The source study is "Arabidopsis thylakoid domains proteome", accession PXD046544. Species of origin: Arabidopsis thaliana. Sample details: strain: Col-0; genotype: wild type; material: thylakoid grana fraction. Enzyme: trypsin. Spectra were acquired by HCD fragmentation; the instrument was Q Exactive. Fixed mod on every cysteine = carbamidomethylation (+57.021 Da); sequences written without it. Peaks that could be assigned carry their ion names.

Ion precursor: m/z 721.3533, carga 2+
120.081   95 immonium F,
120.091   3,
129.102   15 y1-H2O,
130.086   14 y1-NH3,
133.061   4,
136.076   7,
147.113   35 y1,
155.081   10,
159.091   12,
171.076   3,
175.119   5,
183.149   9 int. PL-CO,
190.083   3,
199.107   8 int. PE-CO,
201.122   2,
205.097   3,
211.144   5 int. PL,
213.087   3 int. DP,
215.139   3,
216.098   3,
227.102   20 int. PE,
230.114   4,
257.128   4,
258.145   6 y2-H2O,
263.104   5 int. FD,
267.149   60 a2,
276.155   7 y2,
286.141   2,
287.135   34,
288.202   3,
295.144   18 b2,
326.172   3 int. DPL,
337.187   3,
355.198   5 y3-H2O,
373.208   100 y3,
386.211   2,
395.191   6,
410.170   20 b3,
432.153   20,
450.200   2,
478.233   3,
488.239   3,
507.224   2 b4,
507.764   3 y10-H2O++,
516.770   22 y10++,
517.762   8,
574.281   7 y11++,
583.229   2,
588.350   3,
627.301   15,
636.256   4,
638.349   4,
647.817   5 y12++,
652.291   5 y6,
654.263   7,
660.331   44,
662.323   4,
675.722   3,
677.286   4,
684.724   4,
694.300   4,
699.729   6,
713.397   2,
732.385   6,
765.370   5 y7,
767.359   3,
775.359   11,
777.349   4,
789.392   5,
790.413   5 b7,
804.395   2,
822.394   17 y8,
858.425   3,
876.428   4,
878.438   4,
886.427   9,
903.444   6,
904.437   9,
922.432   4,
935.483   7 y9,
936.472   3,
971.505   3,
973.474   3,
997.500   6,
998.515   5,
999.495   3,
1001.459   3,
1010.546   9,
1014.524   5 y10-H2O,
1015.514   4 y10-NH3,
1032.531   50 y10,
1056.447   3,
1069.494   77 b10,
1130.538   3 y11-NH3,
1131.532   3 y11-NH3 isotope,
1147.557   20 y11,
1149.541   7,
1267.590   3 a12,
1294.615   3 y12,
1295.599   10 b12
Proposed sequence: FFDPLGLAADPEK with a sodium ion in place of a proton (+21.982 Da) (unlocalised)
How sure: probable, 90%
Measured neutral mass: 1440.692 Da